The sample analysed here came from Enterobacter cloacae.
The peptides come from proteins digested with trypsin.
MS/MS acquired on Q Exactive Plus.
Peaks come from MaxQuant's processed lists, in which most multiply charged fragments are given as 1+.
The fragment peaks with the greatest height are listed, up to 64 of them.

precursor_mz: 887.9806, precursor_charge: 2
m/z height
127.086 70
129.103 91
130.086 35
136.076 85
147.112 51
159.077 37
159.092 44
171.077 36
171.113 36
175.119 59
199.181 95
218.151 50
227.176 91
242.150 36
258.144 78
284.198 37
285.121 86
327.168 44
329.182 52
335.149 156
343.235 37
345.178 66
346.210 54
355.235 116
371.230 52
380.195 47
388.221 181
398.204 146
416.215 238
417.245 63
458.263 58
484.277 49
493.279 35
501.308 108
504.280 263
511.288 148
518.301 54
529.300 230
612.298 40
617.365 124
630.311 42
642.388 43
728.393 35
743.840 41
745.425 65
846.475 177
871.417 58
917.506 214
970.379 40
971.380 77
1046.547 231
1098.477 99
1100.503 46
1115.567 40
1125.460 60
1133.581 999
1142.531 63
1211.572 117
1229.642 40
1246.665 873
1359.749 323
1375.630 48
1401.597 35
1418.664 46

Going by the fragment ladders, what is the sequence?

Given a precursor m/z of 887.9806 and a charge of 2+, the neutral mass equals 1773.947 Da.

y ladder as read from the C-terminus, with water plus a proton (19.018) as the base:
y1 147.112: +128.094 = K
y2 218.151: +71.039 = A
y3 346.210: +128.059 = Q
y4 417.245: +71.035 = A
y5 504.280: +87.035 = S
y6 617.365: +113.085 = L/I
y7 745.425: +128.060 = Q
y8 846.475: +101.050 = T
y9 917.506: +71.031 = A
y10 1046.547: +129.041 = E
y11 1133.581: +87.034 = S
y12 1246.665: +113.084 = L/I
y13 1359.749: +113.084 = L/I
Spacing between the final y ion and MH+: 415.20 = a gap (residues unknown)

b ladder as read from the N-terminus, with a proton (1.007) as the base:
b2 159.077: +158.070 = possibly A + S, or G + T (order not shown)
b(n) 416.215: +257.138 = possibly E + K, or R + T (order not shown)
b(n) 529.300: +113.085 = L/I
b(n) 642.388: +113.088 = L/I

From these steps alone: [gap 158.070][gap 257.138]LLSEATQLSAQAK. Read L as L or I.

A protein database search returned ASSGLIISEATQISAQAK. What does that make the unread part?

The gap of 158.070 is AS, calculated 158.069.
The gap of 257.138 is SGL, calculated 257.138.
Calculated mass 1773.947 Da; observed 1773.947 Da.

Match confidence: almost certain
Labelled peaks: y1-H2O at 129.103, y1-NH3 at 130.086, y1 at 147.112, b2 at 159.077, internal-GL at 171.113, internal-LI-CO at 199.181, y2 at 218.151, internal-LI at 227.176, internal-QI at 242.150, internal-SGL at 258.144, internal-GLI at 284.198, b4-H2O at 285.121, y3-NH3 at 329.182, internal-SSGL at 345.178, y3 at 346.210, internal-SGLI at 371.230, a5 at 388.221, b5-H2O at 398.204, b5 at 416.215, y4 at 417.245, a6 at 501.308, y5 at 504.280, b6-H2O at 511.288, b6 at 529.300, y6 at 617.365, b7 at 642.388, y7-NH3 at 728.393, y7 at 745.425, y8 at 846.475, y9 at 917.506, y10 at 1046.547, y11-H2O at 1115.567, y11 at 1133.581, y12-NH3 at 1229.642, y12 at 1246.665, y13 at 1359.749